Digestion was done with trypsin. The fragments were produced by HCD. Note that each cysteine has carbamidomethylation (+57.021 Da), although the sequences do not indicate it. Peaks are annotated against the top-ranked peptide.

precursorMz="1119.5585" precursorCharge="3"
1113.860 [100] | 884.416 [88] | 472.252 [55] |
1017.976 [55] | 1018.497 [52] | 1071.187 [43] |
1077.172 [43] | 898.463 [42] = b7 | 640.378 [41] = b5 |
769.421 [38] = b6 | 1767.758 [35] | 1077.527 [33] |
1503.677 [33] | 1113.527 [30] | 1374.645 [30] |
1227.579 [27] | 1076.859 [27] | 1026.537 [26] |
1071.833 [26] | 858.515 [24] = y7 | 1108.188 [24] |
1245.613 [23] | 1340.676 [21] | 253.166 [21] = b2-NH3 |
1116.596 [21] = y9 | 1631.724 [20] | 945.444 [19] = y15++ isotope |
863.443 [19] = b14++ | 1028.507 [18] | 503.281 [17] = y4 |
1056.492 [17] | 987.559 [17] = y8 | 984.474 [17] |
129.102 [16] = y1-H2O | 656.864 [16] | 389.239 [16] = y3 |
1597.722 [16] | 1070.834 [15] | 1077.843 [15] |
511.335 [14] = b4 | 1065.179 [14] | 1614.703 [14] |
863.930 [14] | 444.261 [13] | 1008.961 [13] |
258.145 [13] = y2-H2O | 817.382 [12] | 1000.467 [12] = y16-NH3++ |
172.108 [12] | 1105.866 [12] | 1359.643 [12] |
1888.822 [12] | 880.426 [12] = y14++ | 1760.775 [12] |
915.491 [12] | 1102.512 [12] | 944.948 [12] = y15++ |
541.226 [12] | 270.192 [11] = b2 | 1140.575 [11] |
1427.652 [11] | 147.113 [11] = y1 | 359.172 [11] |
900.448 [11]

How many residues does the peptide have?
27 residues in total.

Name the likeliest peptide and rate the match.
#1 IRQLEEEKNSLQEQQEEEEEARKNLEK | 0.99

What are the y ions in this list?
y1, y3, y4, y7, y8, y9, y14 and y15.

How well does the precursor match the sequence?
Referenced to the computed m/z of 1119.5570, the error is +1.3 ppm.

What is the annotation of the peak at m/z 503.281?
mz=503.281; ion=y4; description=the last 4 residues (NLEK), charge 1+

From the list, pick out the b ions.
b2, b4, b5, b6, b7 and b14.